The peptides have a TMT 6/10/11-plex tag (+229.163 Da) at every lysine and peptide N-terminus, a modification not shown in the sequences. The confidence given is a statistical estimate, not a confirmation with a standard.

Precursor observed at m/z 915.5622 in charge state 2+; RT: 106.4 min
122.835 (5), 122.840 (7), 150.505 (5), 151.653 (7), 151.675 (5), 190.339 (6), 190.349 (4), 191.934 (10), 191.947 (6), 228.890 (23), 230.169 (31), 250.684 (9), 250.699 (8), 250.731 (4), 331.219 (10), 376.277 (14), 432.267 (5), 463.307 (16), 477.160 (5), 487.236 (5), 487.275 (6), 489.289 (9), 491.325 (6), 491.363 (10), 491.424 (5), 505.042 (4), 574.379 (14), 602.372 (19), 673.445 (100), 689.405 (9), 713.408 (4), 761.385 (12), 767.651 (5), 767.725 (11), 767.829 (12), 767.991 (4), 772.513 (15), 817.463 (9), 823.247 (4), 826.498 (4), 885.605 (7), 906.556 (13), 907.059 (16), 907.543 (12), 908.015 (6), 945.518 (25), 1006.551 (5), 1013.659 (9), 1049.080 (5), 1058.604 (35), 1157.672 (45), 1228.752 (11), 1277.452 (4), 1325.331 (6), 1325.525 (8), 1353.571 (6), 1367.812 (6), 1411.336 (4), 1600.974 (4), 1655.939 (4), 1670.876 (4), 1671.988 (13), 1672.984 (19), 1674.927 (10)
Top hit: TTGISQQIVPLSK
Assignment confidence: 0.99
Share of listed intensity explained: 58%; Backbone bonds with an ion: 11 of 12; Measured neutral mass: 1829.110 Da; Residues whose order the peaks leave open: P10-L11
Assignments:
122.835 5 ?
122.840 7 ?
150.505 5 ?
151.653 7 ?
151.675 5 ?
190.339 6 ?
190.349 4 ?
191.934 10 ?
191.947 6 ?
228.890 23 ?
230.169 31 whole tag
250.684 9 ?
250.699 8 ?
250.731 4 ?
331.219 10 b1
376.277 14 y1
432.267 5 b2
463.307 16 y2
477.160 5 ?
487.236 5 ?
487.275 6 ?
489.289 9 b3
491.325 6 ?
491.363 10 ?
491.424 5 ?
505.042 4 ?
574.379 14 a4
602.372 19 b4
673.445 100 y4
689.405 9 b5
713.408 4 ?
761.385 12 ?
767.651 5 ?
767.725 11 ?
767.829 12 ?
767.991 4 ?
772.513 15 y5
817.463 9 b6
823.247 4 ?
826.498 4 ?
885.605 7 y6
906.556 13 precursor-H2O++
907.059 16 precursor-H2O++ isotope
907.543 12 ?
908.015 6 ?
945.518 25 b7
1006.551 5 ?
1013.659 9 y7
1049.080 5 ?
1058.604 35 b8
1157.672 45 b9
1228.752 11 y9
1277.452 4 ?
1325.331 6 ?
1325.525 8 ?
1353.571 6 ?
1367.812 6 b11
1411.336 4 ?
1600.974 4 ?
1655.939 4 ?
1670.876 4 ?
1671.988 13 ?
1672.984 19 ?
1674.927 10 ?

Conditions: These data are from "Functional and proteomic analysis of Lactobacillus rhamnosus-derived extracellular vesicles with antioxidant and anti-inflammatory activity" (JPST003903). Sample organism: Lacticaseibacillus rhamnosus. Vesicles lysed in 8 M urea, reduced with DTT, alkylated with iodoacetamide, trypsin digested, C18 desalted, TMT 6-plex labelled and pooled; nano-LC on PepMap C18 50 cm, 180 min gradient, Orbitrap Exploris 480. Recorded for this sample: strain: BS-Pro-8 (KCTC 15876BP); material: bacterial vesicles (extracellular vesicles and cell-derived vesicles, pooled); method: TMT 6-plex, nano-LC C18, Orbitrap Exploris 480; tmt channels: extracellular vesicles and cell-derived vesicles. Protease: trypsin. Fragmentation | HCD.